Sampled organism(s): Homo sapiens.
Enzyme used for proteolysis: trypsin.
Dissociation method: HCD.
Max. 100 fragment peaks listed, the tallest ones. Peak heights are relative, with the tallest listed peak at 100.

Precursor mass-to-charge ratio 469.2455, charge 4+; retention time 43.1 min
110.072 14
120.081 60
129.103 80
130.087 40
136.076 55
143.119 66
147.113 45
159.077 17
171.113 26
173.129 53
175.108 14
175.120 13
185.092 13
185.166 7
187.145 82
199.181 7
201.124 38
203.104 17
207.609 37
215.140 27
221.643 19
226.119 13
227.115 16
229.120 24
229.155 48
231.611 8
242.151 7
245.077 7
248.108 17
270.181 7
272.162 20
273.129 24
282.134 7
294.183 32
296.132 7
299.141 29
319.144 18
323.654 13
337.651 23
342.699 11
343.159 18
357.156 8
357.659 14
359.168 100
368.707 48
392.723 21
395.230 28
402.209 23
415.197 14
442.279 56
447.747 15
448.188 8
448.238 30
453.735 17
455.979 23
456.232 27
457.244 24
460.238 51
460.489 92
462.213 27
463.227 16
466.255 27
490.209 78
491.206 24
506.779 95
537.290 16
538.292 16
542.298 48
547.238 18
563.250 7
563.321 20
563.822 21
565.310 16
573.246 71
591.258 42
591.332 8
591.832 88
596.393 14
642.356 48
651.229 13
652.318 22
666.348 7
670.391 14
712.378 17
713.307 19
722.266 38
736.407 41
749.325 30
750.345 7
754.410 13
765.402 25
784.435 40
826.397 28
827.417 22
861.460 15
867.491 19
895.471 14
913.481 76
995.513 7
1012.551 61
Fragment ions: y1 +K = 147.113, y2 +F = 294.183, y3 +T = 395.230, y4 +F = 542.298, y5 +K = 670.391, y6 +N = 784.435, y6++ = 392.723, y7 +E = 913.481, y7++ = 457.244, y8 +V = 1012.551, y8++ = 506.779, y9++ +I = 563.321, y10++ +G = 591.832, y11++ +T = 642.356, b3 +SRD = 359.168, b4 +M = 490.209, b5 +T = 591.258, b5++ = 296.132, b7 +TG = 749.325, y1-H2O = 129.103, y1-NH3 = 130.087, y7-H2O = 895.471, y7-H2O++ = 448.238, b2-NH3 = 227.115, b5-H2O = 573.246, b6-H2O++ = 337.651, a4 = 462.213, int. GIV = 270.181, int. TGI = 272.162, Imm-F = 120.081, y9++ isotope = 563.822
ID: SRDMTTGIVENKFTFK (prob. 99%)
Modified residues: none | Chemical formula: C82H132N22O26S | Backbone bonds with an ion: 13 of 15 | Organism: Homo sapiens | Observed mass: 1872.953 Da | Residues the ladder does not order: S1-D3